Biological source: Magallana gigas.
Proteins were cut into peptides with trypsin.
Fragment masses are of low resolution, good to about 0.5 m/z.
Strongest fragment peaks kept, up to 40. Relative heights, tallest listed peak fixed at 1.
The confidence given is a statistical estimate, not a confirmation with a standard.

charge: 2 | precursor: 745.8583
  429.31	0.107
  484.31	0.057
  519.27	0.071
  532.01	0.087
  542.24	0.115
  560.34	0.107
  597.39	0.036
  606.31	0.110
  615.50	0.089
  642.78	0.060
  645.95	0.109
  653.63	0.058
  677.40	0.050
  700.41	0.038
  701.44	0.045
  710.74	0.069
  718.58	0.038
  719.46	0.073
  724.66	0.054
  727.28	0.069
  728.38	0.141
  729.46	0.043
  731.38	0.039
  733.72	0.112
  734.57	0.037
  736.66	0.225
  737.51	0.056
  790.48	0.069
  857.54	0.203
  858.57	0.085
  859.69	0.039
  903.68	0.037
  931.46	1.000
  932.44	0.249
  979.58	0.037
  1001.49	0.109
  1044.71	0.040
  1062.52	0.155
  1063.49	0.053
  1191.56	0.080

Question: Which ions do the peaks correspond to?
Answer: {"b(4)": 429.31, "y(5)": 519.27, "y(10)++": 532.01, "b(5)-H2O": 542.24, "b(5)": 560.34, "y(6)": 606.31, "y(12)++": 645.95, "y(7)-H2O": 701.44, "y(7)": 719.46, "prec-H2O++": 736.66, "y(9)": 931.46, "y(9) M+1": 932.44, "a(10)": 1001.49, "y(10)": 1062.52, "y(10) M+1": 1063.49, "y(11)": 1191.56}

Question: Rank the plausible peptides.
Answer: LSVEMPDLSGGTER 0.99